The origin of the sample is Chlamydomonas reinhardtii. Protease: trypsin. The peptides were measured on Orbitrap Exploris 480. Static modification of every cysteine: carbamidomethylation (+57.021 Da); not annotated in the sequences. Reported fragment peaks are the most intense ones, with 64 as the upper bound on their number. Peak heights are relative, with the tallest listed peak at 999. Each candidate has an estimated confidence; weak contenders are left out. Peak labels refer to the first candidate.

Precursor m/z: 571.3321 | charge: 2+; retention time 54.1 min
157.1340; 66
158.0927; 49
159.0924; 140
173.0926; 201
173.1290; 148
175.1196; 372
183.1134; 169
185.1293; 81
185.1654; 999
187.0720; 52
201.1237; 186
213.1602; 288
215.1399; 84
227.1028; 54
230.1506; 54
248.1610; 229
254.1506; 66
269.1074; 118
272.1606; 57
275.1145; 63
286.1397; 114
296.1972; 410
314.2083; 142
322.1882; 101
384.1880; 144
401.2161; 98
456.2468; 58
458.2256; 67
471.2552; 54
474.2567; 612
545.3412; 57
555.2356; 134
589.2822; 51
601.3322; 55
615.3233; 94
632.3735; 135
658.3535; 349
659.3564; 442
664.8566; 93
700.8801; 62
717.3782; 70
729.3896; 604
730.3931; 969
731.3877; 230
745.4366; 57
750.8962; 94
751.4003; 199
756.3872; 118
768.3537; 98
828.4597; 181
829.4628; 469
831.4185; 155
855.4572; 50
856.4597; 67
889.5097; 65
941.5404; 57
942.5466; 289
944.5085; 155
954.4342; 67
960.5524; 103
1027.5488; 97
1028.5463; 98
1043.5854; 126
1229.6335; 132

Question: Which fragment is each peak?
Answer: y1 175.1196 | y3 401.2161 | y5 601.3322 | y6 658.3535 | y7 729.3896 | y8 828.4597 | y9 941.5404 | b2 201.1237 | b3 314.2083 | y1-NH3 158.0927 | y3-NH3 384.1880 | b2-H2O 183.1134 | b3-H2O 296.1972 | a2 173.1290

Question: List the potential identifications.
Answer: VTLVAGSIPER
Certainty: secure, 99%